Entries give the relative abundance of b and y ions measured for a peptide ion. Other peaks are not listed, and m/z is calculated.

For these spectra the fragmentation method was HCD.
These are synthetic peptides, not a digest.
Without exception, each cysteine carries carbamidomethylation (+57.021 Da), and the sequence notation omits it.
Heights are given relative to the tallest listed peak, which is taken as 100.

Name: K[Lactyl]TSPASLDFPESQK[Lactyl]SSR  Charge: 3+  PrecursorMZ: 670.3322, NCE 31
[175.1190,58.7] <y1>
[262.1510,9.7] <y2>
[302.1711,10.7] <b2>
[349.1830,10.5] <y3>
[379.2082,7.8] <b7++>
[389.2031,29.7] <b3>
[436.7216,5.0] <b8++>
[486.2558,2.3] <b4>
[495.7462,54.1] <y8++>
[549.2991,11.9] <y4>
[623.3035,0.9] <b11++>
[626.7938,2.0] <y10++>
[644.3250,8.8] <b6>
[677.3577,11.8] <y5>
[757.4091,3.4] <b7>
[764.3897,38.6] <y6>
[872.4360,40.7] <b8>
[893.4323,28.8] <y7>
[990.4850,100.0] <y8>
[1019.5044,7.6] <b9>
[1137.5535,2.4] <y9>
[1252.5804,8.6] <y10>
[1808.8661,1.3] <y16>

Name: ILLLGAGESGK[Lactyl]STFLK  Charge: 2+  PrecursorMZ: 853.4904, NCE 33
[147.1128,12.7] <y1>
[227.1754,100.0] <b2>
[260.1969,6.9] <y2>
[340.2595,35.8] <b3>
[407.2653,5.6] <y3>
[508.3130,4.9] <y4>
[595.3450,12.9] <y5>
[852.4825,8.1] <y7>
[939.5146,20.7] <y8>
[1068.5571,5.4] <y9>
[1125.5786,33.1] <y10>
[1196.6157,15.2] <y11>
[1253.6372,55.8] <y12>
[1366.7213,19.8] <y13>
[1479.8053,8.1] <y14>

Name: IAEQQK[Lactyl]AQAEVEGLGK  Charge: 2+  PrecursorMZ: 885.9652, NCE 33
[147.1128,100.0] <y1>
[185.1284,49.7] <b2>
[204.1343,79.4] <y2>
[314.1711,35.9] <b3>
[374.2398,71.8] <y4>
[503.2824,58.1] <y5>
[602.3508,27.6] <y6>
[802.4305,53.8] <y8>
[930.4891,58.3] <y9>
[1001.5262,91.7] <y10>
[1201.6423,71.6] <y11>

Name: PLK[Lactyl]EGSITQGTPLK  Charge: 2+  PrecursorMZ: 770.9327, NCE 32
[147.1128,54.8] <y1>
[211.1441,55.3] <b2>
[260.1969,13.2] <y2>
[357.2496,100.0] <y3>
[399.2238,2.2] <b7++>
[411.2602,89.4] <b3>
[458.2973,9.3] <y4>
[515.3188,34.3] <y5>
[540.3028,34.0] <b4>
[592.8115,4.5] <b11++>
[597.3243,8.2] <b5>
[641.3379,1.0] <b12++>
[643.3774,18.5] <y6>
[665.8643,17.1] <y12++>
[684.3563,10.4] <b6>
[722.4063,8.6] <y13++>
[744.4250,44.4] <y7>
[797.4404,4.5] <b7>
[857.5091,20.8] <y8>
[944.5411,7.7] <y9>
[1001.5626,89.6] <y10>
[1026.5466,2.0] <b9>
[1130.6052,90.1] <y11>
[1184.6157,4.8] <b11>
[1330.7213,72.0] <y12>
[1394.7526,6.1] <b13>
[1443.8053,5.0] <y13>

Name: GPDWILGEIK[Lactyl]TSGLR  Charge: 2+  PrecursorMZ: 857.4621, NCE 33
[155.0815,6.0] <b2>
[175.1190,13.2] <y1>
[270.1085,31.7] <b3>
[288.2030,0.9] <y2>
[345.2245,3.4] <y3>
[432.2565,4.8] <y4>
[456.1878,20.2] <b4>
[533.3042,8.3] <y5>
[569.2719,14.0] <b5>
[682.3559,3.6] <b6>
[733.4203,12.0] <y6>
[828.9514,0.8] <y14++>
[846.5043,17.6] <y7>
[868.4199,1.1] <b8>
[975.5469,12.3] <y8>
[1032.5684,94.1] <y9>
[1145.6525,100.0] <y10>
[1258.7366,32.1] <y11>
[1444.8158,4.1] <y12>
[1559.8428,3.8] <y13>

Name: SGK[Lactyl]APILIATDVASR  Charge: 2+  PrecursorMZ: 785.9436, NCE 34
[145.0608,0.8] <b2>
[175.1190,3.2] <y1>
[262.1510,1.0] <y2>
[333.1881,2.1] <y3>
[345.1768,63.9] <b3>
[416.2140,13.2] <b4>
[432.2565,11.2] <y4>
[513.2667,2.5] <b5>
[547.2834,2.6] <y5>
[578.3402,2.4] <y11++>
[613.8588,0.3] <y12++>
[626.3508,1.9] <b6>
[648.3311,6.4] <y6>
[719.3682,23.0] <y7>
[739.4349,2.0] <b7>
[832.4523,21.4] <y8>
[852.5189,0.6] <b8>
[945.5364,23.3] <y9>
[1058.6205,5.9] <y10>
[1139.6306,0.6] <b11>
[1155.6732,100.0] <y11>
[1226.7103,20.6] <y12>
[1426.8264,0.3] <y13>

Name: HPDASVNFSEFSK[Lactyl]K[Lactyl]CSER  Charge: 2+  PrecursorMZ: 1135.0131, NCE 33
[175.1190,57.1] <y1>
[235.1190,100.0] <b2>
[304.1616,2.4] <y2>
[350.1459,6.4] <b3>
[391.1936,6.3] <y3>
[421.1830,4.2] <b4>
[508.2150,2.3] <b5>
[607.2834,2.1] <b6>
[721.3264,1.8] <b7>
[1084.4694,3.4] <b10>
[1231.5378,1.8] <b11>
[1518.6859,2.2] <b13>

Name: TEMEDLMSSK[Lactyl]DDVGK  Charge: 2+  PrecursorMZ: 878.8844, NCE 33
[147.1128,8.5] <y1>
[204.1343,26.8] <y2>
[231.0975,100.0] <b2>
[303.2027,21.1] <y3>
[362.1380,16.2] <b3>
[418.2296,22.3] <y4>
[491.1806,7.2] <b4>
[533.2566,22.7] <y5>
[606.2076,12.5] <b5>
[719.2916,4.6] <b6>
[733.3727,16.1] <y6>
[820.4047,32.3] <y7>
[850.3321,1.0] <b7>
[907.4367,79.2] <y8>
[1038.4772,69.7] <y9>
[1151.5613,23.9] <y10>
[1266.5883,31.4] <y11>
[1395.6309,20.8] <y12>
[1526.6713,14.1] <y13>

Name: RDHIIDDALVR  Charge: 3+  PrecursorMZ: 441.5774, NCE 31
[175.1190,100.0] <y1>
[205.1008,12.3] <b3++>
[261.6428,5.3] <b4++>
[274.1874,7.4] <y2>
[318.1848,3.7] <b5++>
[344.6848,3.8] <y6++>
[387.2714,11.6] <y3>
[409.1942,61.0] <b3>
[458.3085,15.0] <y4>
[468.7303,4.8] <b8++>
[522.2783,45.7] <b4>
[573.3355,10.5] <y5>
[688.3624,55.2] <y6>
[801.4465,13.1] <y7>
[865.4163,0.8] <b7>